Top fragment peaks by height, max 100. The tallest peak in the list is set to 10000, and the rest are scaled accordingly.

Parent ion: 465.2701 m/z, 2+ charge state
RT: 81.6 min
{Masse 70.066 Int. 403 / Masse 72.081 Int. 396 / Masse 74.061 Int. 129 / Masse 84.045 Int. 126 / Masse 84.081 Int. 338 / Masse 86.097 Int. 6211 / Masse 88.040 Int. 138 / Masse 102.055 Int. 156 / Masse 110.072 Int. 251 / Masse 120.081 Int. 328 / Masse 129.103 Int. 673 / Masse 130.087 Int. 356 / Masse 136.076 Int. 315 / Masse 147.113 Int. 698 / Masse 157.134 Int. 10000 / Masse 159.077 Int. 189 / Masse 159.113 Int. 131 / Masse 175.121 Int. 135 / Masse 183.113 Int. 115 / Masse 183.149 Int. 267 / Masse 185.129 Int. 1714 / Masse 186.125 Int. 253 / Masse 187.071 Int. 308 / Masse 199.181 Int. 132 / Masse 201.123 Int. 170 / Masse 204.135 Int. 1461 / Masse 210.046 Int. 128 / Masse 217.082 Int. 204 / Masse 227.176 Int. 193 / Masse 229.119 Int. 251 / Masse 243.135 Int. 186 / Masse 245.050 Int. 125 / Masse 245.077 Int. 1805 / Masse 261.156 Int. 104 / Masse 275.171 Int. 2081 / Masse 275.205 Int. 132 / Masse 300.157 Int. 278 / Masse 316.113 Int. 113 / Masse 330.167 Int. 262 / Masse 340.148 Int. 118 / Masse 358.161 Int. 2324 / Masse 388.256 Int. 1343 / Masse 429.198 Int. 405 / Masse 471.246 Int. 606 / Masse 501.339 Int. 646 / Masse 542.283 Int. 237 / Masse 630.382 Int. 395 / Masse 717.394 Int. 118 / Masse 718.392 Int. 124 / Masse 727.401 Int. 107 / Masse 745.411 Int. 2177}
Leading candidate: AIDEILAGK
Certainty: very high
Next best: nothing close
Molecular formula: C41H72N10O14
Precursor mass error: +2.9 ppm
Protein: NADH-ubiquinone oxidoreductase 75 kDa subunit, mitochondrial (nuo-5, Q9N4Y8)
Matched peaks:
157.134  a2
86.097  imm. L/I
358.161  internal-IDE
745.411  y7
275.171  y3
245.077  internal-DE
185.129  b2
204.135  y2
388.256  y4
147.113  y1
129.103  y1-H2O
501.339  y5
471.246  internal-IDEI
429.198  b4
630.382  y6
130.087  y1-NH3
84.081  imm. K-NH3
300.157  b3
186.125  y2-H2O
229.119  internal-ID
542.283  b5
217.082  internal-DE-CO
227.176  internal-IL
243.135  internal-EI
201.123  internal-ID-CO
102.055  imm. E
88.040  imm. D
199.181  internal-IL-CO
84.045  imm. E-H2O
340.148  internal-IDE-H2O
727.401  y7-H2O

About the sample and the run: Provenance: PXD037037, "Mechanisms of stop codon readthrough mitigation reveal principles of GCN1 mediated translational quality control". The study covers Caenorhabditis elegans and Homo sapiens. Protein cleavage by trypsin. Fragmentation: HCD; instrument: Q Exactive HF.